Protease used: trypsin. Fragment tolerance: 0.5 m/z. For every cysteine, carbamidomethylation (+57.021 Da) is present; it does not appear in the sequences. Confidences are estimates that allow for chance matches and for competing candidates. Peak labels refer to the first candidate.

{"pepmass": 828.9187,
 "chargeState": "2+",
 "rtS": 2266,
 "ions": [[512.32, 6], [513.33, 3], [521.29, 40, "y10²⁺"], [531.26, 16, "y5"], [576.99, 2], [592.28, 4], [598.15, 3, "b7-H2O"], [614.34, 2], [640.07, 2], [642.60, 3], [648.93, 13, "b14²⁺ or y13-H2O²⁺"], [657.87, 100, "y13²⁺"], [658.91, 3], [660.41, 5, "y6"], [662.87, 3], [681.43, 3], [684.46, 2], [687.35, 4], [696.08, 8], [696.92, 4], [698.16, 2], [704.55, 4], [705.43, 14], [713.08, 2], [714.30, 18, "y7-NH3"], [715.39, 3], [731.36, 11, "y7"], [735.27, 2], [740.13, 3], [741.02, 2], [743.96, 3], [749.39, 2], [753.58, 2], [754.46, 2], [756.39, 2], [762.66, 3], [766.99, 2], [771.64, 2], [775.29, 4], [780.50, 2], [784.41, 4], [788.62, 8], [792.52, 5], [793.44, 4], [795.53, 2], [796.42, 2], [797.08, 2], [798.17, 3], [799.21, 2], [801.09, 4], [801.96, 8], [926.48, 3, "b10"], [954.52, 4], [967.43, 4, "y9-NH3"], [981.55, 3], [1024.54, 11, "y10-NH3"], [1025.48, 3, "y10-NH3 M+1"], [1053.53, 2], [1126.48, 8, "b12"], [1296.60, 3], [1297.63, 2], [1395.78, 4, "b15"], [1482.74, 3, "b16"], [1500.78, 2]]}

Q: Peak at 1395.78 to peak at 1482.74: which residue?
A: Delta = 86.96; match: serine (S) (residue mass 87.03).

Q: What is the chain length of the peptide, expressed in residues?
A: The peptide is 17 residues long.

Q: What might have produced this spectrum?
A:
1. GLGDSGEGPRAEGLVSR [0.99]

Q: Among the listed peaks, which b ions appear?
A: b10, b12, b15 and b16.

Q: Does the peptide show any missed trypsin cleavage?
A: 1 missed: after R10.

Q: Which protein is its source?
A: Aspartate beta-hydroxylase domain-containing protein 1 (Asphd1, Q2TA57, Mus musculus), residues 102 to 118.

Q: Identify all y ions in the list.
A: y5, y6, y7, y10 and y13.